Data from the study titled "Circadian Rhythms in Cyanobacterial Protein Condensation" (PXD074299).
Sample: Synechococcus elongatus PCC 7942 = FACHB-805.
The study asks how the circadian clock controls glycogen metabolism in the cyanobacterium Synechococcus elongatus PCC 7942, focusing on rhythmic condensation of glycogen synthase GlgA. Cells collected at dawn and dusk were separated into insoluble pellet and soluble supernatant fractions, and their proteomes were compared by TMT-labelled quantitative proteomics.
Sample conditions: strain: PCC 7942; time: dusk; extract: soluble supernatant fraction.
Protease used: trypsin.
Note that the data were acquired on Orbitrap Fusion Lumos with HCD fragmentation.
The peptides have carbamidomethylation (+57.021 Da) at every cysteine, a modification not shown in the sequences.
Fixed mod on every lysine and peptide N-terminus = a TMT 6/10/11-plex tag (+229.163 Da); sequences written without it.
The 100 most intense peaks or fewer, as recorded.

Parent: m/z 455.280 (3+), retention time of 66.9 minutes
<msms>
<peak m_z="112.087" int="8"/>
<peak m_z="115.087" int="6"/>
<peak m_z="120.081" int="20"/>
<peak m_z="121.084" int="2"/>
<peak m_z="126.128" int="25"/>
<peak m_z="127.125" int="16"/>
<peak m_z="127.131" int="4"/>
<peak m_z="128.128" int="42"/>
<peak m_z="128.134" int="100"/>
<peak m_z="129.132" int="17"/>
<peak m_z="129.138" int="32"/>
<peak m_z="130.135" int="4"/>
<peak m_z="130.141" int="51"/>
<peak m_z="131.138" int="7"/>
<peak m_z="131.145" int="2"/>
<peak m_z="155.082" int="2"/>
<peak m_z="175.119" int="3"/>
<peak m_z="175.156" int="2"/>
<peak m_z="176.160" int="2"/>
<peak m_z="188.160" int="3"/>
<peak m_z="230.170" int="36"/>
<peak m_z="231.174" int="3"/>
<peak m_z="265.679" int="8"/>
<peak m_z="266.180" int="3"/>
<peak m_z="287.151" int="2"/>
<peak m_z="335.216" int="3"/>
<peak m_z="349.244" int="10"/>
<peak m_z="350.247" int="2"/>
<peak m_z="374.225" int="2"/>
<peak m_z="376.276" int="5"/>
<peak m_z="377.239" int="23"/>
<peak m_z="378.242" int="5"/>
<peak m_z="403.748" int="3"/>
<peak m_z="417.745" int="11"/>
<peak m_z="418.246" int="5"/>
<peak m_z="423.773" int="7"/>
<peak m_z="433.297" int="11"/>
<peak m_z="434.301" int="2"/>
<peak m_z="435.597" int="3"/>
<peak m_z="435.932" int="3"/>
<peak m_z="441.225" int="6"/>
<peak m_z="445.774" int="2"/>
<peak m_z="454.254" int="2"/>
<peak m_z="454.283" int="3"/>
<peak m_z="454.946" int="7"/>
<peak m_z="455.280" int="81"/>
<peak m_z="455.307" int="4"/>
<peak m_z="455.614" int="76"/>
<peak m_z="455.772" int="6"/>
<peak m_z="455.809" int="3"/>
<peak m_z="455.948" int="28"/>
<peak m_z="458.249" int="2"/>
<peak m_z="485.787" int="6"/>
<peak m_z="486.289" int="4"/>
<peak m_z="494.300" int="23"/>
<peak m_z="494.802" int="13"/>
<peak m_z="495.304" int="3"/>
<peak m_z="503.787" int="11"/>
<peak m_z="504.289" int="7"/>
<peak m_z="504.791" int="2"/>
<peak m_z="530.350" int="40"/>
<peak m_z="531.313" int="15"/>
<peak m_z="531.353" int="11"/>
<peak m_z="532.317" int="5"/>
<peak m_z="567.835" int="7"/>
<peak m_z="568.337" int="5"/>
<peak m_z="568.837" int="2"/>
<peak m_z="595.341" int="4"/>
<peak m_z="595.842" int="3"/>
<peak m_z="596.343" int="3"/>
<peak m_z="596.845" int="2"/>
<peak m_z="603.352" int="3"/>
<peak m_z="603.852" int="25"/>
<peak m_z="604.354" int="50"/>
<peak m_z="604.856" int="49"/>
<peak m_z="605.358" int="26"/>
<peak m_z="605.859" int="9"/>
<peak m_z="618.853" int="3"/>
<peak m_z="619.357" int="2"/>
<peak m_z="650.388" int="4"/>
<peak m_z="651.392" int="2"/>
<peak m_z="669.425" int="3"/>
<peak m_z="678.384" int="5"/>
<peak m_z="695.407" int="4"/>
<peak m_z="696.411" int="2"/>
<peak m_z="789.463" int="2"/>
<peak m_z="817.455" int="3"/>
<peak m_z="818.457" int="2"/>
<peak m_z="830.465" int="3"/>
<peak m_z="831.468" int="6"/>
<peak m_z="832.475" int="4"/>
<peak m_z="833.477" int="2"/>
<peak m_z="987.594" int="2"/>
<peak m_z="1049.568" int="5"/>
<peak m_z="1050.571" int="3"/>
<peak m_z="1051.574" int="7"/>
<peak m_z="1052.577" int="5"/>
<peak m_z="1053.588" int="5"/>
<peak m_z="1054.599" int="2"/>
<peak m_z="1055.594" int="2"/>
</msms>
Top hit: FPGFRPGK
Confidence: 99%
Modified residues: only the fixed ones
Molecular formula: C60[13C]8H104N14[15N]2O13
Calculated mass: 1362.8178 Da
Share of listed intensity explained: 70%
Annotated peaks: Imm-R-NH3 at 112.087; Imm-F at 120.081; Imm-F isotope at 121.084; reporter at 126.128; reporter at 127.125; reporter at 127.131; reporter at 128.128; reporter at 128.134; reporter at 129.132; reporter at 129.138; reporter at 130.135; reporter at 130.141; reporter at 131.138; reporter at 131.145; internal PG at 155.082; cleaved tag at 230.170; cleaved tag isotope at 231.174; y_3++ at 265.679; y_3++ isotope at 266.180; y_4-NH3++ at 335.216; a_1 at 349.244; a_1 isotope at 350.247; y_1 at 376.276; b_1 at 377.239; b_1 isotope at 378.242; b_5++ at 417.745; b_5++ isotope at 418.246; y_2 at 433.297; y_2 isotope at 434.301; y_6++ at 445.774; prec+++ at 455.280; prec+++ isotope at 455.614; prec+++ 2nd isotope at 455.948; internal PGFR at 458.249; y_7++ at 494.300; y_7++ isotope at 494.802; y_7++ 2nd isotope at 495.304; y_3 at 530.350; b_3 at 531.313; y_3 isotope at 531.353; b_3 isotope at 532.317; a_4 at 650.388; a_4 isotope at 651.392; y_4-NH3 at 669.425; b_4 at 678.384; b_5-NH3 at 817.455; b_5-NH3 isotope at 818.457; y_7 at 987.594